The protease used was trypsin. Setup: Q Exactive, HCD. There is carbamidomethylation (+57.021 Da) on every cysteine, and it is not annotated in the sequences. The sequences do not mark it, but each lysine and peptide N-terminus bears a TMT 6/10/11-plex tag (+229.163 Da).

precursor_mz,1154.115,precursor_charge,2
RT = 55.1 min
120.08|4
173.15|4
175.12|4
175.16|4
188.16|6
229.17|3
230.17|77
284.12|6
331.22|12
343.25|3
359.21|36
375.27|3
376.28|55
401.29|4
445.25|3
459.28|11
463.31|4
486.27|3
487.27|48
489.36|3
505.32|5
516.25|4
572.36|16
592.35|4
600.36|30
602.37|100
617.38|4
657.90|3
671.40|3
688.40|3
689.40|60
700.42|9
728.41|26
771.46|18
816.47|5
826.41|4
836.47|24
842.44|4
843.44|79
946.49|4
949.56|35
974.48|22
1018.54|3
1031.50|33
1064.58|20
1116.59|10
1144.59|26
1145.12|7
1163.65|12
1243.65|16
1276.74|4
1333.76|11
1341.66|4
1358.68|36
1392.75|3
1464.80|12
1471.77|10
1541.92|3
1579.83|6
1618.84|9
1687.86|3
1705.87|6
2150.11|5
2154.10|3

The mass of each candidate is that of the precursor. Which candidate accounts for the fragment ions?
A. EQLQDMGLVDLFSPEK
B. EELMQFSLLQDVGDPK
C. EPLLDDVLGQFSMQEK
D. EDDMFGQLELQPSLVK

A, i.e. EQLQDMGLVDLFSPEK. The number of matched b and y ions is 25 for A, 2 for B, 3 for C and 2 for D.

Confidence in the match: highly likely
Ion assignments: y3+ = 602.37, b5+ = 843.44, intact tag = 230.17, y4+ = 689.40, y1+ = 376.28, b2+ = 487.27, b10+ = 1358.68, b1+ = 359.21, y6+ = 949.56, b7+ = 1031.50, b3+ = 600.36, b4+ = 728.41, b8+ = 1144.59, y5+ = 836.47, b6+ = 974.48, y7+ = 1064.58, b9+ = 1243.65, a3+ = 572.36, a1+ = 331.22, y8+ = 1163.65, y11+ = 1464.80, y10+ = 1333.76, a2+ = 459.28, a8+ = 1116.59, b11+ = 1471.77, a4+ = 700.42, b12+ = 1618.84, precursor-H2O++ = 1145.12, y12+ = 1579.83, b13+ = 1705.87, y2+ = 505.32, Imm-F = 120.08, b10-NH3+ = 1341.66, b5-NH3+ = 826.41, a6+ = 946.49, y9+ = 1276.74, b13-H2O+ = 1687.86, int LFSP = 445.25